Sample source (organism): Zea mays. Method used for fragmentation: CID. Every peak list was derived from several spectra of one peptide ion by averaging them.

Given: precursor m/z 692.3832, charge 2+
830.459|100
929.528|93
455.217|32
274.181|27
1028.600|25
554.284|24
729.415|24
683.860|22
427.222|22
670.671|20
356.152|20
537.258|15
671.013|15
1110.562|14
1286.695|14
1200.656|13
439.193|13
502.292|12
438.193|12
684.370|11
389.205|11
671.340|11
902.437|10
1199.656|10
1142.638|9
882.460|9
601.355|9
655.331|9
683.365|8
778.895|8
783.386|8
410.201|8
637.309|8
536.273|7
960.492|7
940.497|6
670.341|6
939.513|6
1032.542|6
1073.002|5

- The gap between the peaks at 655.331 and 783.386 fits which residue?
  The spacing of 128.055 matches glutamine (Q), whose residue mass is 128.059.

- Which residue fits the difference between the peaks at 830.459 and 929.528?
  Measured gap 99.069 versus residue mass 99.068: a match to valine (V).

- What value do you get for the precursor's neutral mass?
  The m/z less the proton mass (1.00728), all multiplied by 2, is 1382.752 Da.

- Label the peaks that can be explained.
  274.181	y2
356.152	b4
389.205	y3
427.222	a5
438.193	b5-NH3
455.217	b5
502.292	y4
536.273	b6-H2O
537.258	b6-NH3
554.284	b6
601.355	y5
655.331	b7
683.365	precursor-H2O++
683.860	precursor-NH3++
684.370	precursor-NH3++ isotope
729.415	y6
783.386	b8
830.459	y7
882.460	b9
929.528	y8
1028.600	y9
1110.562	b11
1142.638	y10
1199.656	y11
1200.656	y11 isotope
1286.695	y12

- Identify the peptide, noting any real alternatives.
  PSGNVVTQVLDVR - 0.99

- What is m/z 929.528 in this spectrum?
  The ion y8 accounts for m/z 929.528: the last 8 residues (VTQVLDVR), charge 1+.

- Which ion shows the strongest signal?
  Assignment for m/z 830.459: y7, i.e. the last 7 residues (TQVLDVR), charge 1+.

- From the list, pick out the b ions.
  b4, b5, b6, b7, b8, b9 and b11.